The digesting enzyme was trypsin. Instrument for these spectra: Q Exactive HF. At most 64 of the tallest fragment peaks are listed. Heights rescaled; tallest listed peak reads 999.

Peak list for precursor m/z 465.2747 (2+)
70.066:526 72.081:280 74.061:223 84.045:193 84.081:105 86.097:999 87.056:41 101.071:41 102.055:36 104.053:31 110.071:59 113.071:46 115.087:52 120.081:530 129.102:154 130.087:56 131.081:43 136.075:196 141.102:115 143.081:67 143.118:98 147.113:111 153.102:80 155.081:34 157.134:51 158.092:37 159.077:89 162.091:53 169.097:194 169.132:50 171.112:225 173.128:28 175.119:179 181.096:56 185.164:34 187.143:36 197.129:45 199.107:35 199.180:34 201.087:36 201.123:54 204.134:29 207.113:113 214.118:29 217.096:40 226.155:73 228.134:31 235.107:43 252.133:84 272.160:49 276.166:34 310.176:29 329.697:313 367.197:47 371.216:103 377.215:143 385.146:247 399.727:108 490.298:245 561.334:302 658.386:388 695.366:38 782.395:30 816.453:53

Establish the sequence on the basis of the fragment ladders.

Precursor: m/z 465.2747; charge: 2+; neutral mass: 928.535 Da.

y ions read from the C-terminal end; the starting point is water plus a proton (19.018):
y1 175.119: +156.101 = R
y2 276.166: +101.047 = T
y3 377.215: +101.049 = T
y4 490.298: +113.083 = L/I
y5 561.334: +71.036 = A
y6 658.386: +97.052 = P
y8 816.453: +158.067 = a gap consistent with A + S, or G + T
From the final y ion to the full peptide (MH+): 113.09 = L/I

Reading the b ions from the N-terminus, with a proton (1.007) as the start:
b2 171.112: +170.105 = a gap consistent with A + V, or G + L/I
b3 272.160: +101.048 = T

Joining the ladders at b 171.112 and y 816.453: 57.02 = G

LGTPAITTR, calculated mass 928.534 Da, is the peptide that was matched. The mass differences alone cannot distinguish L from I.

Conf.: firm, 99%
Peak annotations:
imm(P): 70.07
imm(T): 74.06
imm(L/I): 86.10
internal GT-CO: 131.08
internal PA-CO: 141.10
a2: 143.12
b2-H2O: 153.10
y1-NH3: 158.09
internal GT: 159.08
internal PA: 169.10
b2: 171.11
y1: 175.12
internal TP-H2O: 181.10
internal TP: 199.11
b3: 272.16
y2: 276.17
y6++: 329.70
y7-H2O++: 371.22
y3: 377.22
y8-H2O++: 399.73
y4: 490.30
y5: 561.33
y6: 658.39
y8: 816.45